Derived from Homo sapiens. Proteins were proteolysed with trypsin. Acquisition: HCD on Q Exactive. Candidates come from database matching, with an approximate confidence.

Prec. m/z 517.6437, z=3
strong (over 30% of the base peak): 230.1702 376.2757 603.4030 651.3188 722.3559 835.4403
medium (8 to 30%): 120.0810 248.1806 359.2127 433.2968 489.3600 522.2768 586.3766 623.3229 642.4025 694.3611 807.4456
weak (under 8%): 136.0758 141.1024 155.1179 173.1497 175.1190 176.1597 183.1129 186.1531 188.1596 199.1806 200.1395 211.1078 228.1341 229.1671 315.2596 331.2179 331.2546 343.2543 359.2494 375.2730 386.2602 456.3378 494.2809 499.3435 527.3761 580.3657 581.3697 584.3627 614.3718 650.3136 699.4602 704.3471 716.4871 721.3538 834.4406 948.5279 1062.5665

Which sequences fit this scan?
(+229.16)-EYEALLNIK(+229.16) 0.99

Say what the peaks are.
376.2757: y1, 489.3600: y2, 603.4030: y3, 716.4871: y4, 359.2127: b1, 522.2768: b2, 651.3188: b3, 722.3559: b4, 835.4403: b5, 948.5279: b6, 1062.5665: b7, 359.2494: y1-NH3, 586.3766: y3-NH3, 699.4602: y4-NH3, 704.3471: b4-H2O, 331.2179: a1, 494.2809: a2, 623.3229: a3, 694.3611: a4, 807.4456: a5, 200.1395: internal-LN-CO, 228.1341: internal-LN, 136.0758: imm(Y), 230.1702: cleaved tag

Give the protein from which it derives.
Keratin, type I cytoskeletal 18 (KRT18, P05783), residues 362 to 370.

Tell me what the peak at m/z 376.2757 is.
Ion y1 is the peak at m/z 376.2757: the last residue (K), charge 1+.

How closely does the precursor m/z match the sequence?
The error is -1.8 ppm, given a calculated m/z of 517.6447.

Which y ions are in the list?
y1, y2, y3 and y4.